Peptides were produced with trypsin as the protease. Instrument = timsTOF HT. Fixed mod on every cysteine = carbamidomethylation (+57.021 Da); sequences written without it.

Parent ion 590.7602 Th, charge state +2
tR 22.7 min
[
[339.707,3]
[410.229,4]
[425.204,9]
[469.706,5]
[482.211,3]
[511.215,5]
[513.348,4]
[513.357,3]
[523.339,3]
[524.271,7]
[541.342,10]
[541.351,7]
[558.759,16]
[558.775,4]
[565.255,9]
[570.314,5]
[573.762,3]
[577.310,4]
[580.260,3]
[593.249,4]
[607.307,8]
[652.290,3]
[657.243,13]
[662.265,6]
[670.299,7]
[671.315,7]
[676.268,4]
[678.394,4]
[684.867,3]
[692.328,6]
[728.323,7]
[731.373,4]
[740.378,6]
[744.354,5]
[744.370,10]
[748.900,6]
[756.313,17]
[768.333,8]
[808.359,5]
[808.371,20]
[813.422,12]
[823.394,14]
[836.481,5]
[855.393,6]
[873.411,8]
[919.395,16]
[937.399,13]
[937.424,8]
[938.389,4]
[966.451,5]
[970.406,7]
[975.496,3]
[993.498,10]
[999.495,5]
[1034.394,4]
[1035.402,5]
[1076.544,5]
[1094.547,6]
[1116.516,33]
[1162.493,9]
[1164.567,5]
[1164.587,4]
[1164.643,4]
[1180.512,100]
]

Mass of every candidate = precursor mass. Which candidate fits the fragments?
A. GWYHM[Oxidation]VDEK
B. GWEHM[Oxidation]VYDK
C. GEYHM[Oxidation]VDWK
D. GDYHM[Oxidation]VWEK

Answer: B
Series b and y, matched ions: 2 for A, 9 for B, 1 for C and 1 for D.

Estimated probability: 99%
Peak labels:
y3: 425.204
y4: 524.271
p-CH4SO(2+): 558.759
b5-CH4SO: 593.249
y5-CH4SO: 607.307
b5: 657.243
y5: 671.315
a6: 728.323
y6-CH4SO: 744.370
b6: 756.313
y6: 808.371
y7-CH4SO: 873.411
b7: 919.395
y7: 937.399
b8-CH4SO: 970.406
b8: 1034.394
b8 13C: 1035.402
p: 1180.512
Probable co-eluting peptide: RVVVSHTGIFRDEEK (3+, m/z 591.32): b5 541.342, y6 823.394, y8 993.498, y9 1094.547